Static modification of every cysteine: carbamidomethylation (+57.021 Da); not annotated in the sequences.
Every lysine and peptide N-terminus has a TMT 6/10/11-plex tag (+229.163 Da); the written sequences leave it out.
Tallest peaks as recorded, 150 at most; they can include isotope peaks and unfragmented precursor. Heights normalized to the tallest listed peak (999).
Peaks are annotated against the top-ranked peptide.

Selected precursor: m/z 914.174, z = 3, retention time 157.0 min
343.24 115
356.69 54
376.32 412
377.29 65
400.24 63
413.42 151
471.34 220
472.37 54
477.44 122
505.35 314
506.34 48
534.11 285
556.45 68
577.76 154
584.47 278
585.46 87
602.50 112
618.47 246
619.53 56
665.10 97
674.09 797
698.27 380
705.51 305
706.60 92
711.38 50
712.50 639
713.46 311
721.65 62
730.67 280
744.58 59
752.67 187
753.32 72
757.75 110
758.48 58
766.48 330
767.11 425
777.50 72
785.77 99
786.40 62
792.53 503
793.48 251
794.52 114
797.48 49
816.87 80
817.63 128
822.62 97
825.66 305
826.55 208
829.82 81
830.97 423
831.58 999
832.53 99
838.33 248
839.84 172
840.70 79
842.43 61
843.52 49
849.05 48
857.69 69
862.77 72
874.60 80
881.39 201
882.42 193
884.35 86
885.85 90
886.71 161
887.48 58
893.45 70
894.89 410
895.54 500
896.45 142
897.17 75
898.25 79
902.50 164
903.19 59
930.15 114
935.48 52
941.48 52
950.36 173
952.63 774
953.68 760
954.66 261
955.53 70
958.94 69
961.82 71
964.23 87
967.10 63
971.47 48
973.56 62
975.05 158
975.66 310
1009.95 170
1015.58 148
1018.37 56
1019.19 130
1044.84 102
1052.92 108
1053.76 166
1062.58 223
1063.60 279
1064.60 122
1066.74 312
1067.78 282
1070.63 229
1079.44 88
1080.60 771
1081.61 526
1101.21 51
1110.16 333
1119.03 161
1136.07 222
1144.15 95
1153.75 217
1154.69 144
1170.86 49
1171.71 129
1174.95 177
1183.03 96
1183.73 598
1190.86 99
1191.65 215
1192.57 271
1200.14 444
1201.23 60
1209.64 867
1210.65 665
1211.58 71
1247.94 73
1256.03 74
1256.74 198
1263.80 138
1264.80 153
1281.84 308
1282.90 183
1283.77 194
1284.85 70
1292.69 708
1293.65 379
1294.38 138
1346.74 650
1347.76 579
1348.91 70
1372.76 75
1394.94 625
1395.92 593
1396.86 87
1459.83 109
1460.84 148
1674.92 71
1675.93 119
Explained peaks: 376.32 -> y(1), 505.35 -> y(2), 618.47 -> y(3), 705.51 -> y(4), 792.53 -> y(5), 952.63 -> y(6), 1080.60 -> y(7), 1209.64 -> y(8), 1346.74 -> y(9), 674.09 -> y(9)(2+), 1459.83 -> y(10), 730.67 -> y(10)(2+), 1674.92 -> y(12), 1079.44 -> y(16)(2+), 343.24 -> b(1), 400.24 -> b(2), 471.34 -> b(3), 584.47 -> b(4), 712.50 -> b(5), 825.66 -> b(6), 1066.74 -> b(8), 1153.75 -> b(9), 1281.84 -> b(10), 1394.94 -> b(11), 698.27 -> b(11)(2+), 766.48 -> b(12)(2+), 830.97 -> b(13)(2+), 975.05 -> b(15)(2+), 935.48 -> y(6)-NH3, 1063.60 -> y(7)-NH3, 1191.65 -> y(8)-H2O, 1190.86 -> y(19)-H2O(2+), 1263.80 -> b(10)-H2O, 556.45 -> a(4), 757.75 -> b(12)-H2O(2+) or y(17)(3+), 894.89 -> y(13)(2+) or b(14)(2+), 377.29 -> y(1) iso1, 472.37 -> b(3) iso1, 506.34 -> y(2) iso1, 585.46 -> b(4) iso1, 619.53 -> y(3) iso1, 706.60 -> y(4) iso1, 713.46 -> b(5) iso1, 793.48 -> y(5) iso1, 826.55 -> b(6) iso1, 1064.60 -> y(7)-NH3 iso1, 1081.61 -> y(7) iso1, 1154.69 -> b(9) iso1, 1210.65 -> y(8) iso1, 1282.90 -> b(10) iso1, 1347.76 -> y(9) iso1, 1395.92 -> b(11) iso1
Putative IDs:
1) IGALQLQLSQLHEQCSSLEK | confident
PTMs: only the fixed ones; Elemental formula: C113[13C]8H204N30[15N]2O37S; Matched intensity: 51%; Bond coverage: 18 of 19; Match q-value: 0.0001; Taxon: Homo sapiens; Neutral mass: 2739.500 Da; Order not shown by the fragments: Q7-L8

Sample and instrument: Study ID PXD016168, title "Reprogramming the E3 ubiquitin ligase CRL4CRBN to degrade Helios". Sample species: Homo sapiens. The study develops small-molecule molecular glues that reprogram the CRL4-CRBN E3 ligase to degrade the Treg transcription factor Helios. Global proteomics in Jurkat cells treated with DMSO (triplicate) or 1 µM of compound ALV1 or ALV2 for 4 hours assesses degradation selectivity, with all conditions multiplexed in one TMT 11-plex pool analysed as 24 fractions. The sample: run type: fraction series; strain: Jurkat; material: cells; health: T-cell acute lymphoblastic leukemia cell line; time: 4 hours; tmt channels: vehicle (DMSO) x3, ALV1 1 µM, ALV2 1 µM; fraction: 10. Enzyme: trypsin. Spectra from Orbitrap Fusion Lumos, fragmentation method CID. Fragments were measured at unit resolution, so match them within 0.5 m/z.